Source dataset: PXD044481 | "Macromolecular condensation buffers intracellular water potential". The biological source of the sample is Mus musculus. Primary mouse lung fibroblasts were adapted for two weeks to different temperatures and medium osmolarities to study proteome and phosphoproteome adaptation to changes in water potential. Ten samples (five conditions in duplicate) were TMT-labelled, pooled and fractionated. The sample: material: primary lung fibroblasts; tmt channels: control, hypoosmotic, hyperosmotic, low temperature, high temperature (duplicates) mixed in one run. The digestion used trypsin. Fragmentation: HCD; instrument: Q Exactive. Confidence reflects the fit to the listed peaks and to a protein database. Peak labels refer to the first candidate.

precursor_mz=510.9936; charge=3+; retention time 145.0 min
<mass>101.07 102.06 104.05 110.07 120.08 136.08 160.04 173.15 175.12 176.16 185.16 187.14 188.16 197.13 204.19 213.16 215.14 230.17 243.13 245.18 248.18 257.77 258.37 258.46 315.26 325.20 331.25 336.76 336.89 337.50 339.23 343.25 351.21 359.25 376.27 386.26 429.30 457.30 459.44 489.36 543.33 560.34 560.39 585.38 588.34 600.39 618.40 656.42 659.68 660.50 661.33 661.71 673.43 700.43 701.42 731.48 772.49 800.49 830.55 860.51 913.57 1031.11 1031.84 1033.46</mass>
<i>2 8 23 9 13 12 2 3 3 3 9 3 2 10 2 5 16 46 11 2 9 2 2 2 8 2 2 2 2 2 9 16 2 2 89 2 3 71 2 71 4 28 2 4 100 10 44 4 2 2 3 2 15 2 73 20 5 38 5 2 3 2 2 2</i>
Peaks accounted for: 588.34 b3 | 376.27 y1 | 701.42 b4 | 489.36 y2 | 457.30 b2 | 230.17 tag ion | 618.40 y3 | 800.49 b5 | 560.34 a3 | 104.05 M immonium | 731.48 y4 | 215.14 IE-CO internal | 343.25 b1 | 673.43 a4 | 243.13 IE internal | 600.39 y3-H2O | 185.16 LV-CO internal | 315.26 a1 | 102.06 E immonium | 830.55 y5 | 213.16 LV internal | 772.49 a5 | 913.57 b6 | 429.30 a2 | 245.18 y2(2+) | 359.25 y1-NH3
Peptide: (tmt)-INMLVIELK(tmt) [0.99]
Modified residues: a TMT 6/10/11-plex tag on the N-terminus and a TMT 6/10/11-plex tag on K9; Formula: C65[13C]8H129N13[15N]2O17S; Intensity explained: 84%; Bond coverage: 8 of 8; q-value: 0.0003; Protein: Cytoplasmic dynein 1 heavy chain 1 (Dync1h1, Q9JHU4); Protein's organism: Mus musculus; Precursor neutral mass: 1529.959 Da; Order taken from the database: none